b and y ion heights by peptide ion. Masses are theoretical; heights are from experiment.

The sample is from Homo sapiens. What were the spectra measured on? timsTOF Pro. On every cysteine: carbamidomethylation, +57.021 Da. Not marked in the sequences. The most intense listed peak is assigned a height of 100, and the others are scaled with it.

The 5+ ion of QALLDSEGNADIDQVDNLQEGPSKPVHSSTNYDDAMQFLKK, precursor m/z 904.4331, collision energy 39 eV
(313.187 68) [b(3)]
(535.360 41) [y(4)]
(541.298 43) [b(5)]
(757.373 57) [b(7)]
(824.388 12) [y(14)^2]
(990.978 83) [y(17)^2]
(999.474 21) [b(10)]
(1098.541 100) [y(19)^2]
(1114.501 63) [b(11)]
(1258.614 87) [y(10)]

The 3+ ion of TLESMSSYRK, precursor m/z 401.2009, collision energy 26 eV
(215.139 68) [b(2)]
(303.214 45) [y(2)]
(320.674 43) [y(5)^2]
(344.182 7) [b(3)]
(386.195 42) [y(6)^2]
(431.214 22) [b(4)]
(466.277 19) [y(3)]
(494.232 40) [y(8)^2]
(553.309 32) [y(4)]
(640.341 100) [y(5)]
(771.382 23) [y(6)]
(858.414 42) [y(7)]
(899.382 26) [b(8)]
(987.456 14) [y(8)]

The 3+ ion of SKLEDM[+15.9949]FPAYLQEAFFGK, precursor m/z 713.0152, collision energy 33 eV
(351.203 18) [y(3)]
(413.708 41) [y(7)^2]
(458.261 29) [b(4)]
(498.271 52) [y(4)]
(518.244 35) [b(9)^2]
(551.782 67) [y(9)^2]
(569.308 36) [y(5)]
(573.288 37) [b(5)]
(587.301 17) [y(10)^2]
(635.827 42) [y(11)^2]
(656.318 31) [b(11)^2]
(698.351 46) [y(6)]
(720.323 47) [b(6)]
(720.347 34) [b(12)^2]
(784.869 34) [b(13)^2]
(820.387 40) [b(14)^2]
(826.409 32) [y(7)]
(840.392 44) [y(14)^2]
(867.392 57) [b(7)]
(939.493 47) [y(8)]
(961.456 37) [y(16)^2]
(964.444 44) [b(8)]
(967.456 32) [b(16)^2]
(1035.482 100) [b(9)]
(1102.557 49) [y(9)]
(1198.545 28) [b(10)]
(1270.647 20) [y(11)]

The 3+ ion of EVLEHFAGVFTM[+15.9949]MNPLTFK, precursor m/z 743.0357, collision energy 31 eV
(294.181 20) [y(2)]
(395.229 52) [y(3)]
(508.313 40) [y(4)]
(565.287 76) [b(10)^2]
(605.366 100) [y(5)]
(615.811 93) [b(11)^2]
(623.304 75) [y(10)^2]
(719.409 43) [y(6)]
(850.449 22) [y(7)]
(883.431 26) [b(8)]
(982.499 71) [b(9)]
(1098.532 10) [y(9)]
(1377.651 42) [b(12)]

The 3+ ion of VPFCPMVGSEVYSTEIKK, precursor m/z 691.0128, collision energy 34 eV
(275.208 21) [y(2)]
(344.197 7) [b(3)]
(353.211 10) [y(6)^2]
(388.292 28) [y(3)]
(434.742 22) [y(7)^2]
(484.277 13) [y(8)^2]
(504.228 34) [b(4)]
(517.334 21) [y(4)]
(548.798 9) [y(9)^2]
(592.314 9) [y(10)^2]
(601.280 10) [b(5)]
(618.382 29) [y(5)]
(620.825 12) [y(11)^2]
(670.359 15) [y(12)^2]
(705.414 26) [y(6)]
(732.321 43) [b(6)]
(735.879 8) [y(13)^2]
(784.405 15) [y(14)^2]
(831.389 34) [b(7)]
(864.421 10) [y(15)^2]
(868.477 100) [y(7)]
(888.411 6) [b(8)]
(937.955 8) [y(16)^2]
(967.546 16) [y(8)]
(975.443 11) [b(9)]
(986.481 10) [y(17)^2]
(1096.589 9) [y(9)]
(1104.485 23) [b(10)]
(1183.620 4) [y(10)]
(1203.554 8) [b(11)]
(1240.642 3) [y(11)]
(1339.710 5) [y(12)]
(1683.739 4) [b(15)]

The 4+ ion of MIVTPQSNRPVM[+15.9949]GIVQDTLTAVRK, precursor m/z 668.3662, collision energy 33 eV
(445.248 19) [b(4)]
(452.267 42) [y(8)^2]
(473.319 51) [y(4)]
(565.830 65) [y(10)^2]
(574.367 100) [y(5)]
(687.451 18) [y(6)]
(788.499 37) [y(7)]
(820.437 23) [b(15)^2]
(884.466 13) [b(16)^2]
(903.526 29) [y(8)]
(1001.049 52) [y(18)^2]
(1027.535 5) [b(9)]
(1031.584 33) [y(9)]
(1130.653 12) [y(10)]

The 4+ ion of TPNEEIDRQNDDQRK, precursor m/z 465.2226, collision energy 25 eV
(431.272 72) [y(3)]
(442.193 82) [b(4)]
(542.257 100) [b(9)^2]
(587.782 89) [y(9)^2]
(661.326 83) [y(5)]
(708.845 59) [y(11)^2]
(773.366 63) [y(12)^2]
(830.388 84) [y(13)^2]

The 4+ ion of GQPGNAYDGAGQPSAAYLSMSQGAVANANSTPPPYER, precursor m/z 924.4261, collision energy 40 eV
(661.330 34) [y(5)]
(688.305 100) [b(7)]
(758.383 95) [y(6)]
(859.431 28) [y(7)]
(1060.506 49) [y(9)]
(1116.470 42) [b(12)]
(1198.071 63) [y(23)^2]

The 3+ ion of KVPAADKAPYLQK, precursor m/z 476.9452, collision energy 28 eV
(388.255 68) [y(3)]
(481.769 85) [y(8)^2]
(517.287 64) [y(9)^2]
(521.290 100) [b(10)^2]
(551.319 54) [y(4)]
(552.806 69) [y(10)^2]
(582.325 57) [b(6)]
(601.332 86) [y(11)^2]
(648.372 82) [y(5)]
(710.420 55) [b(7)]
(719.409 99) [y(6)]
(781.457 48) [b(8)]
(962.531 42) [y(8)]
(1033.568 45) [y(9)]
(1104.605 98) [y(10)]

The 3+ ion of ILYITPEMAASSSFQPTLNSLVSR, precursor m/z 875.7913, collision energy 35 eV
(227.175 71) [b(2)]
(262.151 36) [y(2)]
(338.193 59) [y(6)^2]
(361.219 43) [y(3)]
(390.239 100) [b(3)]
(493.785 36) [y(9)^2]
(503.323 29) [b(4)]
(557.814 76) [y(10)^2]
(561.336 64) [y(5)]
(604.370 75) [b(5)]
(631.349 71) [y(11)^2]
(675.378 42) [y(6)]
(718.381 57) [y(13)^2]
(788.462 68) [y(7)]
(830.466 33) [b(7)]
(889.510 38) [y(8)]
(898.454 29) [y(17)^2]
(961.506 20) [b(8)]
(986.563 67) [y(9)]
(1011.502 35) [y(19)^2]
(1032.543 51) [b(9)]
(1062.026 83) [y(20)^2]
(1103.581 5) [b(10)]
(1114.621 31) [y(10)]
(1190.613 13) [b(11)]
(1261.690 22) [y(11)]
(1435.754 37) [y(13)]